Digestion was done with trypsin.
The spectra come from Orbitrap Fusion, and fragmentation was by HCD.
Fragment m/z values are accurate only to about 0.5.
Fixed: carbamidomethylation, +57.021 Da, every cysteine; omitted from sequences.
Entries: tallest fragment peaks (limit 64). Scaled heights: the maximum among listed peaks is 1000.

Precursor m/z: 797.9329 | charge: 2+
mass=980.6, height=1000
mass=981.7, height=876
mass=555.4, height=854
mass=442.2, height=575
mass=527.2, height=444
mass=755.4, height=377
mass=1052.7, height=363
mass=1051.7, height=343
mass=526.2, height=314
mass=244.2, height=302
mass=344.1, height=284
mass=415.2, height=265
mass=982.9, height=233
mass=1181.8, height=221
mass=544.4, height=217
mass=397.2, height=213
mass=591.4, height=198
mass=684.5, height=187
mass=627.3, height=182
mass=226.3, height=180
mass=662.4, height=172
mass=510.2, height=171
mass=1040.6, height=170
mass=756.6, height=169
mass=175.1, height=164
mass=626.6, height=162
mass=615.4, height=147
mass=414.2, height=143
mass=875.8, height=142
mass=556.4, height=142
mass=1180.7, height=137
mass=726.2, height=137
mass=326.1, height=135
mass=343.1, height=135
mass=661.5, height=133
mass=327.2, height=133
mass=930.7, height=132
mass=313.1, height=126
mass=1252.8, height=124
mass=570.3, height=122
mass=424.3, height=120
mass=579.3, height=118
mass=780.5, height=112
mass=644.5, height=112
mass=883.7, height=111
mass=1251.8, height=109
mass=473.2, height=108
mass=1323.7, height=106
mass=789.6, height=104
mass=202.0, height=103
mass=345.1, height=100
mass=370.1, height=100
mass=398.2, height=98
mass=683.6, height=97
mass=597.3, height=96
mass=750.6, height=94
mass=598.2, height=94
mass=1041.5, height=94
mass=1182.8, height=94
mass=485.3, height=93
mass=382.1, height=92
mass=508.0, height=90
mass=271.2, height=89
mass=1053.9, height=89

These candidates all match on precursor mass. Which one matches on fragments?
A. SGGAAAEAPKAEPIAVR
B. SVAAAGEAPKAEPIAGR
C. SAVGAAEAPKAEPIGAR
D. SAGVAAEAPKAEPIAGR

A (SGGAAAEAPKAEPIAVR).

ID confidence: firm
Fragment matches: y1 175.1, b3 202.0, b5-H2O 326.1, b5 344.1, b6-H2O 397.2, b6 415.2, y8^2 442.2, b7-H2O 526.2, b7 544.4, y5 555.4, y5 isotope 556.4, b8-H2O 597.3, b8 615.4, y12^2 626.6, y6 684.5, y7 755.4, y8 883.7, y9 980.6, b12 1040.6, b12 isotope 1041.5, y10 1051.7, y11 1180.7, y12 1251.8